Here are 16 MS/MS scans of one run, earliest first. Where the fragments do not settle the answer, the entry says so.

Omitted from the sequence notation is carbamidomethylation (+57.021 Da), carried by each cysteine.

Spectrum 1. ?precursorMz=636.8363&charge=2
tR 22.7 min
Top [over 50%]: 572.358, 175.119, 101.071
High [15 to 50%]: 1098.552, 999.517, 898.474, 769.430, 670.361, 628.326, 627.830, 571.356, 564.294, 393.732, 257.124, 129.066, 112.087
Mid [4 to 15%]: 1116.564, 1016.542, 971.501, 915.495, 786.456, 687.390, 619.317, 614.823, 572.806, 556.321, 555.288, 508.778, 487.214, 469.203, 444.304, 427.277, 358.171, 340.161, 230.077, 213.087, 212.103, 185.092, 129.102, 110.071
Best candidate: GAQTEVNELRR [0.99]
Peaks accounted for: 175.119 (y1); 444.304 (y3); 687.390 (y5); 786.456 (y6); 393.732 (y6++); 915.495 (y7); 1016.542 (y8); 508.778 (y8++); 572.806 (y9++); 129.066 (b2); 257.124 (b3); 358.171 (b4); 487.214 (b5); 1098.552 (b10); 427.277 (y3-NH3); 556.321 (y4-NH3); 670.361 (y5-NH3); 769.430 (y6-NH3); 898.474 (y7-NH3); 999.517 (y8-NH3); 564.294 (y9-NH3++); 340.161 (b4-H2O); 469.203 (b5-H2O); 101.071 (a2); 627.830 (prec-H2O++); 628.326 (prec-NH3++); 112.087 (imm. R-NH3)

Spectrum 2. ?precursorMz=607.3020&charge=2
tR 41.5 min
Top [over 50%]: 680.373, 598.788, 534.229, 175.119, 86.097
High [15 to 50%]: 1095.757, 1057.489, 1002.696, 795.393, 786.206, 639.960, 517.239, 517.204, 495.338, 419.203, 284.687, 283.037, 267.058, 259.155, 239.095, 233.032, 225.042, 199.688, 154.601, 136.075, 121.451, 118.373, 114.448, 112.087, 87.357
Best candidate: RFDDQYTLR [0.98]
Peaks accounted for: 175.119 (y1); 680.373 (y5); 795.393 (y6); 1057.489 (y8); 419.203 (b3); 534.229 (b4); 517.204 (b4-NH3); 598.788 (prec-NH3++); 86.097 (imm. L/I); 112.087 (imm. R-NH3); 136.075 (imm. Y)

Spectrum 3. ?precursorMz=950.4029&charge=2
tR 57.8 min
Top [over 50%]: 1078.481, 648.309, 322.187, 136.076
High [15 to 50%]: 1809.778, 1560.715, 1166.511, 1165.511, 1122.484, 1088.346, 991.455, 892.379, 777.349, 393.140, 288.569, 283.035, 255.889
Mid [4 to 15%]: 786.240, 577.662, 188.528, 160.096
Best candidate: VDYNDQSSVDEPNDFR [0.90]
Peaks accounted for: 322.187 (y2); 648.309 (y5); 777.349 (y6); 892.379 (y7); 991.455 (y8); 1078.481 (y9); 1165.511 (y10); 393.140 (internal DYN); 136.076 (imm. Y); 1166.511 (y10 isotope)

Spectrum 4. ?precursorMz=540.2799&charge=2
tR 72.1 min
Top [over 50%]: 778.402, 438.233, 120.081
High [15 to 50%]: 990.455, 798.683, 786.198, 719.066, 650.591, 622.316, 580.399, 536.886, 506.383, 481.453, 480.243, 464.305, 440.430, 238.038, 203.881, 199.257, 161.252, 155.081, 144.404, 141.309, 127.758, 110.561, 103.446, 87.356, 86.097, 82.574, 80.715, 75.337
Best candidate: FGPGVAAFADK [0.90]
Peaks accounted for: 480.243 (y4); 622.316 (y6); 778.402 (y8); 438.233 (y9++); 120.081 (imm. F)

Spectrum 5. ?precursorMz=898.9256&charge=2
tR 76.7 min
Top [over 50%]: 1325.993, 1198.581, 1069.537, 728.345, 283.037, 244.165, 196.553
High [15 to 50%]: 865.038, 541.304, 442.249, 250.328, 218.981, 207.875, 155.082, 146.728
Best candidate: GPEDTVELVEPEEEPK [0.90]
Peaks accounted for: 244.165 (y2); 728.345 (y6); 1069.537 (y9); 1198.581 (y10); 155.082 (b2)

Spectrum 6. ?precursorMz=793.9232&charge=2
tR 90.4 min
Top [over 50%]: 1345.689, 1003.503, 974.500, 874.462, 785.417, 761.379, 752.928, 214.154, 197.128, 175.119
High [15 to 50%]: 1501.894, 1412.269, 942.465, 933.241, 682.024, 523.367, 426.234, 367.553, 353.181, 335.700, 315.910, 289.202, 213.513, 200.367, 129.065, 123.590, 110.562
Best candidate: QIQTLEIELESQR [0.90]
Peaks accounted for: 175.119 (y1); 761.379 (y6); 874.462 (y7); 1003.503 (y8); 1345.689 (y11); 353.181 (b3-NH3); 214.154 (a2)

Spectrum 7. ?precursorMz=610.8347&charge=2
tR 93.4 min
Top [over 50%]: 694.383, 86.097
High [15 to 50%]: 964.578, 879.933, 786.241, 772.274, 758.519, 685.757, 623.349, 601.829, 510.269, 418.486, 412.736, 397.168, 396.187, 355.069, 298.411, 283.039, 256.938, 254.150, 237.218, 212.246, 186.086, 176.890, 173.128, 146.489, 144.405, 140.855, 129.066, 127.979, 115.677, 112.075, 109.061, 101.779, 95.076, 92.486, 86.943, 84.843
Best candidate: QGLDLALTYAR [0.90]
Peaks accounted for: 510.269 (y4); 623.349 (y5); 694.383 (y6); 186.086 (b2); 396.187 (b4-H2O); 397.168 (b4-NH3); 601.829 (prec-H2O++); 86.097 (imm. L/I)

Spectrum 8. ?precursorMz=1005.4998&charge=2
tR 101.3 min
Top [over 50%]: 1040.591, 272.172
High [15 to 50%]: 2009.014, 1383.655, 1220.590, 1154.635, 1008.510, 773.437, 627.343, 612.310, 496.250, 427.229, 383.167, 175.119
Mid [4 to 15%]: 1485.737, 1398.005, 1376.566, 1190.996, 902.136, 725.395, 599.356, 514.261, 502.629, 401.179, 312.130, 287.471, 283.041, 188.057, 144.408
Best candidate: SGAGGALIYPDPADLPQDPR [0.90]
Peaks accounted for: 175.119 (y1); 272.172 (y2); 612.310 (y5); 725.395 (y6); 1008.510 (y9); 1220.590 (y11); 1383.655 (y12); 401.179 (b6); 514.261 (b7); 627.343 (b8); 312.130 (b5-H2O); 383.167 (b6-H2O); 496.250 (b7-H2O)

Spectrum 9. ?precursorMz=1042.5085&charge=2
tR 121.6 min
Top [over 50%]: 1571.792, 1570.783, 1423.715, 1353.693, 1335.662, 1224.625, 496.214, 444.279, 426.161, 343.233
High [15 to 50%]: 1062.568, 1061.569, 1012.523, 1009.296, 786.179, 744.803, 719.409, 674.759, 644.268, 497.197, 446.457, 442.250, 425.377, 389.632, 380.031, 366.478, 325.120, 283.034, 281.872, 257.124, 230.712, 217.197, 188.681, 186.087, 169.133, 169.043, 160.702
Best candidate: EGAANAFAQYNLDQFTPVK [0.90]
Peaks accounted for: 343.233 (y3); 444.279 (y4); 719.409 (y6); 1061.569 (y9); 1224.625 (y10); 1423.715 (y12); 1570.783 (y13); 1335.662 (y11-NH3); 426.161 (b5-NH3); 496.214 (b6-H2O); 497.197 (b6-NH3); 644.268 (b7-NH3); 186.087 (internal AN); 257.124 (internal AAN); 1062.568 (y9 isotope); 1571.792 (y13 isotope)

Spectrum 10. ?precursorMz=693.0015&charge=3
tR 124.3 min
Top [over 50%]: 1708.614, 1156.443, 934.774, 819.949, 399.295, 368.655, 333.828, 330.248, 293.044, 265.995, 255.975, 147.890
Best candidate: YDCVFQLYGVNEDIITK [0.60]
Peaks accounted for: 819.949 (y14++)

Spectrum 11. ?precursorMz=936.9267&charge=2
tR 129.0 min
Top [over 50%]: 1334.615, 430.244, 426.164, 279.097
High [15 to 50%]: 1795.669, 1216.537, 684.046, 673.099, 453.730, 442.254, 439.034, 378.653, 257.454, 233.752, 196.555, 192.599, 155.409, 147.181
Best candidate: YDFLTQEETMANPWK [0.90]
Peaks accounted for: 430.244 (y3); 1334.615 (y11); 279.097 (b2); 426.164 (b3); 1216.537 (y10-NH3)

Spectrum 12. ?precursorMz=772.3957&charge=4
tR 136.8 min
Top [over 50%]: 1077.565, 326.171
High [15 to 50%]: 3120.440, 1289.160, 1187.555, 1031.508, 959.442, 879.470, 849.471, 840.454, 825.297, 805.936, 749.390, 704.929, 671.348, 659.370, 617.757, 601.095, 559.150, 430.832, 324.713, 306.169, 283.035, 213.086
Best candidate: LPFQETADGLDAAFIGVPIDTGTSNRPGAR [0.60]
Peaks accounted for: 671.348 (y13++); 749.390 (y15++); 805.936 (y16++); 879.470 (y17++); 959.442 (b9); 1187.555 (b11); 840.454 (y8-H2O); 326.171 (internal PID)

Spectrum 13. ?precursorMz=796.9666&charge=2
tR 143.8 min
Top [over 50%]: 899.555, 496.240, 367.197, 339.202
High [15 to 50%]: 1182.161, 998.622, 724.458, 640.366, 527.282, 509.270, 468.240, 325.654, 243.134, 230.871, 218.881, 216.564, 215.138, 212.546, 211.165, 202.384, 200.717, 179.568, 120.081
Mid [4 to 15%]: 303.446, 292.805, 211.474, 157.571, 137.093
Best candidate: [Gln->pyro-Glu]-QAAIEVVPSASALIIK [0.90]
Peaks accounted for: 899.555 (y9); 998.622 (y10); 367.197 (b4); 496.240 (b5); 339.202 (a4); 527.282 (internal PSASAL)

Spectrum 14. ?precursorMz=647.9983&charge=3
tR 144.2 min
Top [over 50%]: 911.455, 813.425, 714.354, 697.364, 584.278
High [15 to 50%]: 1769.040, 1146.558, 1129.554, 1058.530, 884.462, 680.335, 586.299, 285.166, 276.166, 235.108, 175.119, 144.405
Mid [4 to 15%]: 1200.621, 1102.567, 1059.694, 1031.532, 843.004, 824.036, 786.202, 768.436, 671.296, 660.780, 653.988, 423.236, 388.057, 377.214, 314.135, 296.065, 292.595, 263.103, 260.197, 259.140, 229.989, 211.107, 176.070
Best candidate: QRPSDLVDFAVQYFTR [0.99]
Peaks accounted for: 175.119 (y1); 276.166 (y2); 423.236 (y3); 586.299 (y4); 714.354 (y5); 813.425 (y6); 884.462 (y7); 1031.532 (y8); 1146.558 (y9); 285.166 (b2); 584.278 (b5); 697.364 (b6); 911.455 (b8); 1058.530 (b9); 1129.554 (b10); 259.140 (y2-NH3); 680.335 (b6-NH3); 235.108 (internal DF-CO); 263.103 (internal DF)

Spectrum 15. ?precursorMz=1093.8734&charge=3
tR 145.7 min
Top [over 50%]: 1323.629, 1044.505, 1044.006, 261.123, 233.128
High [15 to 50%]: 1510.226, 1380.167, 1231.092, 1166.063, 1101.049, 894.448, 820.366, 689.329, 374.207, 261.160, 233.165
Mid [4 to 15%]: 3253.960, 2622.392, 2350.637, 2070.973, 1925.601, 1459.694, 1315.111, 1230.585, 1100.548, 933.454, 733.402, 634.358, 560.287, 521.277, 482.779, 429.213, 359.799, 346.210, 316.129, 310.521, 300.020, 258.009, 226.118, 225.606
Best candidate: LFPYIWEMLPSDATRPLEEEEFSPQVR [0.90]
Peaks accounted for: 733.402 (y6); 1459.694 (y12); 894.448 (y15++); 1044.006 (y18++); 1100.548 (y19++); 1166.063 (y20++); 1230.585 (y21++); 1323.629 (y22++); 1380.167 (y23++); 1510.226 (y25++); 261.160 (b2); 521.277 (b4); 634.358 (b5); 1315.111 (y22-NH3++); 233.165 (a2); 374.207 (internal PYI); 429.213 (internal IWE); 560.287 (internal PYIW); 689.329 (internal PYIWE); 820.366 (internal PYIWEM); 1044.505 (y18++ isotope); 1101.049 (y19++ isotope); 1231.092 (y21++ isotope)

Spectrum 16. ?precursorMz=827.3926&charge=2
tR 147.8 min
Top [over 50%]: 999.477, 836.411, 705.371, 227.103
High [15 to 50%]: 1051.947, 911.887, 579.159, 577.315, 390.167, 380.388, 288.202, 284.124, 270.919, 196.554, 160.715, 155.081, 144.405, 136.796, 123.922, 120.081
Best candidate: [Gln->pyro-Glu]-QFLGPEYMGAMASLR [0.90]
Peaks accounted for: 288.202 (y2); 577.315 (y5); 705.371 (y7); 836.411 (y8); 999.477 (y9); 155.081 (internal GP); 227.103 (internal PE); 284.124 (internal GPE); 390.167 (internal PEY); 120.081 (imm. F)

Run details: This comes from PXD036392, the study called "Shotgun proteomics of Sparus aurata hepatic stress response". Taxonomy: Sparus aurata. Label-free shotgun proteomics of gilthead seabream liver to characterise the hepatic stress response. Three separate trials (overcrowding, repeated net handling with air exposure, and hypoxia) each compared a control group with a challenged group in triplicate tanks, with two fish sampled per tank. Sample conditions: material: liver; trial: hypoxia; time: 48 h. Cleavage enzyme: trypsin. The mass spectrometer was Q Exactive.